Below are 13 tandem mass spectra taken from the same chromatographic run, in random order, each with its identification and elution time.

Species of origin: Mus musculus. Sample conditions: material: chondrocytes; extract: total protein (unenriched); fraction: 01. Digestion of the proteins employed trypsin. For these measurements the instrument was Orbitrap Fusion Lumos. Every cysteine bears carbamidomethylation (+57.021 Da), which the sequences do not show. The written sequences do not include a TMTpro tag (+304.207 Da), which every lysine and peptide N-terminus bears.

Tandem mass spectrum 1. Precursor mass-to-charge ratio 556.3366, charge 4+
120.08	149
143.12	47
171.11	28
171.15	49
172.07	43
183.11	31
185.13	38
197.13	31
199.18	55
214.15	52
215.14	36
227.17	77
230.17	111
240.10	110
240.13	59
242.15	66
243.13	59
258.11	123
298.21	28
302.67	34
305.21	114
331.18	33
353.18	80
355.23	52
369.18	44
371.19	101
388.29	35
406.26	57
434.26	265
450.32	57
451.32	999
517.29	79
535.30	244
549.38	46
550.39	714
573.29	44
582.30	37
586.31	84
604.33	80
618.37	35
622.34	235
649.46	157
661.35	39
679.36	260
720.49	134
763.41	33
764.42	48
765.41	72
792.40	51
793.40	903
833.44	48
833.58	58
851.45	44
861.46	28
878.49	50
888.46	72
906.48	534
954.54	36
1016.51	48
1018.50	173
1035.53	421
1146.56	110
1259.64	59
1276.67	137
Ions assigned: 143.12 = int. AV-28 | 171.11 = int. AV | 172.07 = int. GN | 185.13 = int. LA | 199.18 = int. LL-28 | 214.15 = int. QL-28 | 215.14 = int. LE-28 | 227.17 = int. LL | 240.10 = int. EQ-18 | 242.15 = int. QL | 243.13 = int. LE | 258.11 = int. EQ | 298.21 = int. LLA | 305.21 = whole tag | 353.18 = int. LEQ-18 | 355.23 = int. QLL | 371.19 = int. LEQ | 406.26 = a(1) | 434.26 = b(1) | 451.32 = y(1) | 517.29 = b(2)-18 | 535.30 = b(2) | 550.39 = y(2) | 604.33 = b(3)-18 | 622.34 = b(3) | 649.46 = y(3) | 661.35 = b(4)-18 | 679.36 = b(4) | 720.49 = y(4) | 765.41 = a(5) | 793.40 = b(5) | 833.58 = y(5) | 878.49 = a(6) | 906.48 = b(6) | 1018.50 = b(7)-17 | 1035.53 = b(7) | 1146.56 = b(8)-17 | 1259.64 = b(9)-17 | 1276.67 = b(9)
Top hit: ETSGNLEQLLLAVVK
Certainty: 0.99
tR = 129.6 min

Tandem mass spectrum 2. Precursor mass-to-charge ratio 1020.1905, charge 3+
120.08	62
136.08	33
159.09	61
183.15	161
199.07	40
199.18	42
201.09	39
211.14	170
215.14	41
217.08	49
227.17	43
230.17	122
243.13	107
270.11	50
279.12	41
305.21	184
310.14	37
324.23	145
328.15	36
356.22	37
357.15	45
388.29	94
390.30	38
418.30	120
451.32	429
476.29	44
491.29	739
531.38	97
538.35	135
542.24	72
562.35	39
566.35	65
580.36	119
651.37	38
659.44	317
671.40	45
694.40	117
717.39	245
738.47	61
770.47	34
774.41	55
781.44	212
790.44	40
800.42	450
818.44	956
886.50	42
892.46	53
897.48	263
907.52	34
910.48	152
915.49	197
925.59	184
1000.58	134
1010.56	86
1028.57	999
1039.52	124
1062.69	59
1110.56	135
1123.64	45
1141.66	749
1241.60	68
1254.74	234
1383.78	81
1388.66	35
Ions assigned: 120.08 = F immonium | 159.09 = W immonium | 183.15 = int. PL-28 | 199.07 = int. SE-18 | 199.18 = int. LL-28 | 201.09 = int. EA | 211.14 = int. PL | 215.14 = int. LE-28 | 217.08 = int. SE | 227.17 = int. LL | 243.13 = int. LE | 279.12 = int. FM | 305.21 = whole tag | 310.14 = int. PET-18 | 324.23 = int. PLL | 328.15 = int. PET | 356.22 = int. LLE | 451.32 = y(1) | 491.29 = b(1) | 562.35 = y(2)-18 | 566.35 = int. PLLLE | 580.36 = y(2) | 651.37 = int. PETPLL | 694.40 = y(3) | 717.39 = b(3) | 781.44 = y(4) | 790.44 = a(4) | 800.42 = b(4)-18 | 818.44 = b(4) | 892.46 = y(5)-18 | 897.48 = b(5)-18 | 910.48 = y(5) | 915.49 = b(5) | 1000.58 = a(6) | 1010.56 = b(6)-18 | 1028.57 = b(6) | 1039.52 = y(6) | 1110.56 = y(7) | 1123.64 = b(7)-18 | 1141.66 = b(7) | 1241.60 = y(8) | 1254.74 = b(8) | 1383.78 = b(9) | 1388.66 = y(9)
Top hit: WPETPLLLEASEFMAEESNEK
Certainty: 0.99
tR = 130.8 min

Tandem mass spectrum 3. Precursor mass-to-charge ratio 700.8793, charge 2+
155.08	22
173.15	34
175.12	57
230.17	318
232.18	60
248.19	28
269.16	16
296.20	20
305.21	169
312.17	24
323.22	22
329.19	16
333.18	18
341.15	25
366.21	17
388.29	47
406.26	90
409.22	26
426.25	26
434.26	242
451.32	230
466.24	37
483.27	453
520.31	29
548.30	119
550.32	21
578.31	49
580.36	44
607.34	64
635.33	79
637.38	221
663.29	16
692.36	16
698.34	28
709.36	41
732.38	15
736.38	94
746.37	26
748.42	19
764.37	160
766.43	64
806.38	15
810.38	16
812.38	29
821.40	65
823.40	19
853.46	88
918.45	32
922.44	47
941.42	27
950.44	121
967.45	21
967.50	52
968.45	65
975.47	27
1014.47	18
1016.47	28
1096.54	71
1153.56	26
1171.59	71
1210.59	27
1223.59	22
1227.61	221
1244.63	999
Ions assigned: 305.21 = whole tag | 406.26 = a(1) | 434.26 = b(1) | 451.32 = y(1) | 520.31 = a(2) | 548.30 = b(2) | 580.36 = y(2) | 607.34 = a(3) | 635.33 = b(3) | 637.38 = y(3) | 692.36 = p-17^2 | 736.38 = a(4) | 746.37 = b(4)-18 | 748.42 = y(4)-18 | 764.37 = b(4) | 766.43 = y(4) | 821.40 = b(5) | 853.46 = y(5) | 922.44 = a(6) | 950.44 = b(6) | 967.50 = y(6)
Top hit: ENSEGEK
Certainty: 0.99
tR = 30.4 min

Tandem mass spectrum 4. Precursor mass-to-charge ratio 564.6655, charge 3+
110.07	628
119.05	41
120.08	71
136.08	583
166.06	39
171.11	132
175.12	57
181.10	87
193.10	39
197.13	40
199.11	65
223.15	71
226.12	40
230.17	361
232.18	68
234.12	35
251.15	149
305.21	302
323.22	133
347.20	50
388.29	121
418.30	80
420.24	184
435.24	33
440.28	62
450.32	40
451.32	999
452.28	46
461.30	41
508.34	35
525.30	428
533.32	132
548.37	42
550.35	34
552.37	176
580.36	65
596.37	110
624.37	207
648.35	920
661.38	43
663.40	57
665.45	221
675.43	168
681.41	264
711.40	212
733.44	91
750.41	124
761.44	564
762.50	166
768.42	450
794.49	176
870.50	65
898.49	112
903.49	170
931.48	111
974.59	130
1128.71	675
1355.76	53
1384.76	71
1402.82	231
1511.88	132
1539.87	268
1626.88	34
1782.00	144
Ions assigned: 110.07 = H immonium | 305.21 = whole tag | 420.24 = b(1) | 451.32 = y(1) | 533.32 = b(2) | 552.37 = y(2) | 648.35 = b(3) | 663.40 = y(3)-18 | 681.41 = y(3) | 733.44 = a(4) | 761.44 = b(4) | 794.49 = y(4) | 870.50 = a(5) | 898.49 = b(5)
Top hit: DIDLHLETK
Certainty: 0.99
tR = 77.0 min

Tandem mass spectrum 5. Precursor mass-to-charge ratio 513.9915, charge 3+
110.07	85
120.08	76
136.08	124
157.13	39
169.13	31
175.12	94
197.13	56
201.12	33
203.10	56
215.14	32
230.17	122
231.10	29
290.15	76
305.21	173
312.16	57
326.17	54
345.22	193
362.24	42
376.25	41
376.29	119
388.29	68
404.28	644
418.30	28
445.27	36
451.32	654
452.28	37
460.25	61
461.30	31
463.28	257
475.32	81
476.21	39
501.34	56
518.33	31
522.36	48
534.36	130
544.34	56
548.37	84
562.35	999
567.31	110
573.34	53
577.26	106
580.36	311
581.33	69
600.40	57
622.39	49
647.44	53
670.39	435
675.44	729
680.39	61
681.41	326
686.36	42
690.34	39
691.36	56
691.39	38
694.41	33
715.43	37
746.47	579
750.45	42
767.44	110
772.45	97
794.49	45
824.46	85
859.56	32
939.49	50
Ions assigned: 197.13 = int. LT-18 | 201.12 = int. TV | 203.10 = int. TE-28 | 215.14 = int. LT | 231.10 = int. TE | 305.21 = whole tag | 362.24 = b(1) | 445.27 = b(2)-18 | 451.32 = y(1) | 463.28 = b(2) | 534.36 = a(3) | 544.34 = b(3)-18 | 562.35 = b(3) | 580.36 = y(2) | 647.44 = a(4) | 675.44 = b(4) | 681.41 = y(3) | 746.47 = b(5) | 794.49 = y(4) | 859.56 = b(6)
Top hit: GTVLALTEK
Certainty: 0.99
tR = 86.6 min

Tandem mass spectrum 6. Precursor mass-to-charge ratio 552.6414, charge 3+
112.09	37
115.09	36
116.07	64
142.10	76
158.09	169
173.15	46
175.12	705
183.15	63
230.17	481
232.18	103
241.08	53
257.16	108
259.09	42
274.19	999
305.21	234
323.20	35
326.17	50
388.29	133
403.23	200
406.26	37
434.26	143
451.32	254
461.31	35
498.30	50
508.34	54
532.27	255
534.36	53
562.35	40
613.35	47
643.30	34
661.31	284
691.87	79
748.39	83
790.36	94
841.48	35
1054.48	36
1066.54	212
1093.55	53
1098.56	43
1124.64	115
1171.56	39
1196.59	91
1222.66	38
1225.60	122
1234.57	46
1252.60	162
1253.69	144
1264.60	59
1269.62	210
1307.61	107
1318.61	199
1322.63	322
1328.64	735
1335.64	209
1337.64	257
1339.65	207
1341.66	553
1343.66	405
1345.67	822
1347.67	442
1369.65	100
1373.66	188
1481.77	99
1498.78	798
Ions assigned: 112.09 = R-17 immonium | 158.09 = y(1)-17 | 175.12 = y(1) | 257.16 = y(2)-17 | 274.19 = y(2) | 305.21 = whole tag | 403.23 = y(3) | 406.26 = a(1) | 434.26 = b(1) | 498.30 = b(3)^2 | 532.27 = y(4) | 643.30 = y(5)-18 | 661.31 = y(5) | 691.87 = b(6)^2 | 790.36 = y(6) | 1124.64 = b(4) | 1222.66 = y(7) | 1253.69 = b(5)
Top hit: EKEEEEVR
Certainty: 0.99
tR = 33.8 min

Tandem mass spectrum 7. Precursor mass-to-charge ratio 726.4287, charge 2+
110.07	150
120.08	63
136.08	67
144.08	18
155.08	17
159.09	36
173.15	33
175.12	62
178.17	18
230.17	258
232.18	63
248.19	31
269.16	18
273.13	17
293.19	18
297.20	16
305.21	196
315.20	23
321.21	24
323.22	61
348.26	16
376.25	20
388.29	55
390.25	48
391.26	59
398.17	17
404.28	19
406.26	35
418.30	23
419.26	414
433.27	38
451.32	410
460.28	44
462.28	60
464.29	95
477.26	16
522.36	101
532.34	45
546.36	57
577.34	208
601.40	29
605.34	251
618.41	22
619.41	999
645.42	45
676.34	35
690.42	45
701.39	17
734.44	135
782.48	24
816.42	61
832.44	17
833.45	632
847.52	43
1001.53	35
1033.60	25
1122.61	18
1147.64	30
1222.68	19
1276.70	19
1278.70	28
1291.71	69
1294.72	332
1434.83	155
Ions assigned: 159.09 = W immonium | 305.21 = whole tag | 391.26 = a(1) | 419.26 = b(1) | 451.32 = y(1) | 522.36 = y(2) | 577.34 = a(2) | 601.40 = y(3)-18 | 605.34 = b(2) | 619.41 = y(3) | 690.42 = a(3) | 701.39 = b(3)-17 | 734.44 = y(4) | 816.42 = b(4)-17 | 833.45 = b(4) | 847.52 = y(5) | 1001.53 = b(6) | 1033.60 = y(6)
Top hit: NWLDPAK
Certainty: 0.99
tR = 83.3 min

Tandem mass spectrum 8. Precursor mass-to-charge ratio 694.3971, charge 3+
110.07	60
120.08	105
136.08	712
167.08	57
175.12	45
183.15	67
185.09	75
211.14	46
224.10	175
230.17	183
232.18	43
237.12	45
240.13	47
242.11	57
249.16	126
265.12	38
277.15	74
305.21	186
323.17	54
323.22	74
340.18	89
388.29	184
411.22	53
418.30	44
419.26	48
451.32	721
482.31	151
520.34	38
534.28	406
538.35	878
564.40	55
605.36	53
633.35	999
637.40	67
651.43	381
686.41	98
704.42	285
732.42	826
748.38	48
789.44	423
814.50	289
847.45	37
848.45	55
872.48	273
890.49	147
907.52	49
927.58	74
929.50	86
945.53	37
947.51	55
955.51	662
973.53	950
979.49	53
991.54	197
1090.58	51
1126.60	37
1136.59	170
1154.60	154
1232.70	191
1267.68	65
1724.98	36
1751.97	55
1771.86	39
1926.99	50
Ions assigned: 136.08 = Y immonium | 237.12 = int. TY-28 | 249.16 = int. YL-28 | 265.12 = int. TY | 277.15 = int. YL | 305.21 = whole tag | 419.26 = b(1) | 451.32 = y(1) | 520.34 = y(2)-18 | 534.28 = b(2) | 538.35 = y(2) | 605.36 = a(3) | 633.35 = b(3) | 651.43 = y(3) | 704.42 = a(4) | 732.42 = b(4) | 789.44 = b(5) | 814.50 = y(4) | 872.48 = b(6)-18 | 890.49 = b(6) | 927.58 = y(5) | 973.53 = b(7)-18 | 991.54 = b(7) | 1126.60 = a(8) | 1136.59 = b(8)-18 | 1154.60 = b(8) | 1267.68 = b(9)
Top hit: NDVVGTTYLYLSK
Certainty: 0.99
tR = 99.4 min

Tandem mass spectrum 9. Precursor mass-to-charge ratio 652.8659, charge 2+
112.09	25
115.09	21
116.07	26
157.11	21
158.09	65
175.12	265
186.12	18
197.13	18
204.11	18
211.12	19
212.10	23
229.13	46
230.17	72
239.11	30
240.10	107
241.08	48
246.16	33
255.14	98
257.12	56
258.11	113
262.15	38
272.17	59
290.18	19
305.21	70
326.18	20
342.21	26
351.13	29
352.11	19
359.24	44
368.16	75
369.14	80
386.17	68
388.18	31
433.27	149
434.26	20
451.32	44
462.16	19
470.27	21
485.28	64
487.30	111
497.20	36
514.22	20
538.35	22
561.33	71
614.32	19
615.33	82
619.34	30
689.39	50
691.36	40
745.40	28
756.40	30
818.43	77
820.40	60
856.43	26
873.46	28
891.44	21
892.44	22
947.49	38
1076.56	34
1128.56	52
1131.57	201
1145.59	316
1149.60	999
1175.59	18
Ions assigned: 112.09 = R-17 immonium | 157.11 = y(1)-18 | 158.09 = y(1)-17 | 175.12 = y(1) | 229.13 = y(2)-17 | 246.16 = y(2) | 305.21 = whole tag | 342.21 = y(3)-17 | 359.24 = y(3) | 368.16 = int. QQE-18 | 386.17 = int. QQE | 433.27 = b(1) | 470.27 = y(4)-17 | 487.30 = y(4) | 514.22 = int. QQEQ | 561.33 = b(2) | 689.39 = b(3) | 818.43 = b(4)
Top hit: QQQEQIAR
Certainty: 0.99
Probably co-isolated: EQEEAAAPR [z=2] - 272.17 = y(2) | 485.28 = y(5) | 614.32 = y(6) | 691.36 = b(3) | 820.40 = b(4) | 891.44 = b(5)
tR = 26.7 min

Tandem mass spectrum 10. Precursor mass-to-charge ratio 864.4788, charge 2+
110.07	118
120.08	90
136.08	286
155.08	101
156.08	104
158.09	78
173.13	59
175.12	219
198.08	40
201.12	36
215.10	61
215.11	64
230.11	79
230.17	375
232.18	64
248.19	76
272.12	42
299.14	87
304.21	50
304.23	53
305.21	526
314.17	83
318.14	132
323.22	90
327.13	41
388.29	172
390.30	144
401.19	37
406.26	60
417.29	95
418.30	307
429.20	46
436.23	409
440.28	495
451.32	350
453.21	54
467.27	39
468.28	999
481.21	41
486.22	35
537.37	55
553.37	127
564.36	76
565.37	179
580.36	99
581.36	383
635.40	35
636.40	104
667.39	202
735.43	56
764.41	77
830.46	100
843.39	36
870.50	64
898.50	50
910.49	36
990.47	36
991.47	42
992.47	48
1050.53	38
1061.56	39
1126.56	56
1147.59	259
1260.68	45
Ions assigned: 136.08 = Y immonium | 155.08 = int. PG | 299.14 = int. YY-28 | 305.21 = whole tag | 318.14 = int. PGY | 327.13 = int. YY | 440.28 = a(1) | 451.32 = y(1) | 468.28 = b(1) | 481.21 = int. PGYY | 553.37 = a(2) | 580.36 = y(2) | 581.36 = b(2) | 667.39 = y(3) | 735.43 = b(4) | 830.46 = y(4) | 870.50 = a(5) | 898.50 = b(5) | 1050.53 = y(6) | 1061.56 = b(6) | 1147.59 = y(7) | 1260.68 = y(8)
Top hit: YLPGYYSEK
Certainty: 0.99
tR = 79.4 min

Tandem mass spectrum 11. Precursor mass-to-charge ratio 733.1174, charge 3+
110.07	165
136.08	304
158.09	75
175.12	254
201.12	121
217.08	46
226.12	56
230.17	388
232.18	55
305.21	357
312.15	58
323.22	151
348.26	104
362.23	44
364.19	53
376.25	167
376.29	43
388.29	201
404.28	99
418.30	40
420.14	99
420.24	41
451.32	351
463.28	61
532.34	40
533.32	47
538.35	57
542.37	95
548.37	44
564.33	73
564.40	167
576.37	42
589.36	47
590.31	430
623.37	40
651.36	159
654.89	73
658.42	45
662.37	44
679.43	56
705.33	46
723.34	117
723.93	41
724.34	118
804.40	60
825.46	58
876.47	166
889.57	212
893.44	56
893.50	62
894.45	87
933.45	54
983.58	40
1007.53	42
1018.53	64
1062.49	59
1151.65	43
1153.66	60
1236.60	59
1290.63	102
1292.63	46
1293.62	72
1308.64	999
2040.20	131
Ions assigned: 305.21 = whole tag | 348.26 = a(1) | 376.25 = b(1) | 451.32 = y(1) | 463.28 = b(2) | 564.33 = b(3) | 564.40 = y(2) | 623.37 = a(4) | 651.36 = b(4) | 654.89 = b(7)^2 | 658.42 = int. PQK | 679.43 = y(3) | 876.47 = b(6) | 889.57 = y(5) | 983.58 = int. PQKPLD
Top hit: ASTSPQKPLDLK
Certainty: 0.99
tR = 69.1 min

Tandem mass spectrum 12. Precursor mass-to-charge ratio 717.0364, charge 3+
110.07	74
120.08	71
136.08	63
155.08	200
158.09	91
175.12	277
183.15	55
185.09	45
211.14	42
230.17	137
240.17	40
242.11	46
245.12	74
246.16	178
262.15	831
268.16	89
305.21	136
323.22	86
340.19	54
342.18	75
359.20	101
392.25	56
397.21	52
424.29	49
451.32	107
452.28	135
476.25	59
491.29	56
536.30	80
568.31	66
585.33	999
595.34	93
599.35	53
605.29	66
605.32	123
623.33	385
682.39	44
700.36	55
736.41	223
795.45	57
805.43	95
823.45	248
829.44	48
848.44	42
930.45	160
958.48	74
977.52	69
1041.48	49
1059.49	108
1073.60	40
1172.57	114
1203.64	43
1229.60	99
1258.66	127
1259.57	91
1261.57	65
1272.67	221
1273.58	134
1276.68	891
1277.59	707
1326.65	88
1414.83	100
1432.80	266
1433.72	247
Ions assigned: 158.09 = y(1)-17 | 175.12 = y(1) | 242.11 = int. SPG | 246.16 = y(2) | 268.16 = int. PGL | 305.21 = whole tag | 340.19 = int. PLE | 392.25 = b(1) | 397.21 = int. PGLE | 536.30 = b(3) | 568.31 = y(5)-17 | 585.33 = y(5) | 595.34 = a(4) | 605.32 = b(4)-18 | 623.33 = b(4) | 700.36 = y(6) | 736.41 = b(5) | 795.45 = a(6) | 805.43 = b(6)-18 | 823.45 = b(6) | 930.45 = y(8) | 977.52 = b(8) | 1041.48 = y(9)-18 | 1059.49 = y(9) | 1172.57 = y(10) | 1229.60 = y(11) | 1326.65 = y(12)
Top hit: SSGSLSPGLETEDPLEAR
Certainty: 0.99
Probably co-isolated: FFTEEVDSR [z=2] - 262.15 = y(2) | 476.25 = y(4) | 599.35 = b(2) | 605.29 = y(5) | 829.44 = b(4) | 958.48 = b(5)
tR = 79.4 min

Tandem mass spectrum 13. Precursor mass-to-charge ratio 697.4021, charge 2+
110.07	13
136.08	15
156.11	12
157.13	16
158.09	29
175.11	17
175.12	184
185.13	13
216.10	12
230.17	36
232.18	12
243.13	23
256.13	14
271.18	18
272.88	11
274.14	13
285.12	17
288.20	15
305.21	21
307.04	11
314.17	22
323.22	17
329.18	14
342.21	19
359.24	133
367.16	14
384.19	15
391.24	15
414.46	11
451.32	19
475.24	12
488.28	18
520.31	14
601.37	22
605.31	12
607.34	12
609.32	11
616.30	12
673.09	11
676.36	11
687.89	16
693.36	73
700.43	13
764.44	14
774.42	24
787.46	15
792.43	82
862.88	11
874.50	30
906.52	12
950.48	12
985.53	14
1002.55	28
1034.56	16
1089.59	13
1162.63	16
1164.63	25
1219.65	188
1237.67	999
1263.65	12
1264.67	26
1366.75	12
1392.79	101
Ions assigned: 158.09 = y(1)-17 | 175.12 = y(1) | 256.13 = int. SSV-18 | 271.18 = y(2)-17 | 274.14 = int. SSV | 288.20 = y(2) | 305.21 = whole tag | 314.17 = int. LEA | 342.21 = y(3)-17 | 359.24 = y(3) | 488.28 = y(4) | 520.31 = b(2) | 601.37 = y(5) | 607.34 = b(3) | 676.36 = b(4)-18 | 700.43 = y(6) | 787.46 = y(7) | 874.50 = y(8) | 906.52 = b(6) | 985.53 = y(9)-17 | 1002.55 = y(9)
Top hit: SQSSVLEAIR
Certainty: 0.99
tR = 71.2 min